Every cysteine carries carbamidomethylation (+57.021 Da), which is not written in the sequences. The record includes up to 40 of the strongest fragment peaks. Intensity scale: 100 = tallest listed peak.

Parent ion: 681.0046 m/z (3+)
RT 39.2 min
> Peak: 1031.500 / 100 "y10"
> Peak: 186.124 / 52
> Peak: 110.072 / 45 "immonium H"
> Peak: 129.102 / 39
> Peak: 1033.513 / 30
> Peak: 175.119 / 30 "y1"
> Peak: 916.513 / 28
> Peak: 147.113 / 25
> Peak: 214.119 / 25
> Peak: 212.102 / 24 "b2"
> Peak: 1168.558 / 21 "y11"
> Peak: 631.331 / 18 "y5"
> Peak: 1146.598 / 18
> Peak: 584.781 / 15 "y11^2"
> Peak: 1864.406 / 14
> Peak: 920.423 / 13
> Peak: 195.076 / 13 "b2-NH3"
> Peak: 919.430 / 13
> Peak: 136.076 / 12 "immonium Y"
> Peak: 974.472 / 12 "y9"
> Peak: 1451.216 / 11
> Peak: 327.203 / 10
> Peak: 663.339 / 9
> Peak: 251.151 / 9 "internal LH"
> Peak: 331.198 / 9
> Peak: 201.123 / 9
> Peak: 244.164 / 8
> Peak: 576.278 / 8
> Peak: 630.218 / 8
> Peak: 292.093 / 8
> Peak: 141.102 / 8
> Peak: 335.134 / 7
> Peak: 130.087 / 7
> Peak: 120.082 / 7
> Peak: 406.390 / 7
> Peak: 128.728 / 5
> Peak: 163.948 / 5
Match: NPNASYILHGGNTAHGVYR
How sure: highly likely
Alternative assignments: n/a
Theoretical neutral mass: 2039.9926 Da | Backbone bonds with an ion: 6 of 18 | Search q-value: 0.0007 | From protein: Indole-3-acetaldehyde oxidase (LOC724933, A0A7M7IGD2) | Residues: 240-258 | Neutral mass: 2039.992 Da

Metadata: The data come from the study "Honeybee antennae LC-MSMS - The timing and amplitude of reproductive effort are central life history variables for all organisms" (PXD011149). The origin of the sample is Apis mellifera. The peptides result from digestion with trypsin. The mass spectrometer was Q Exactive.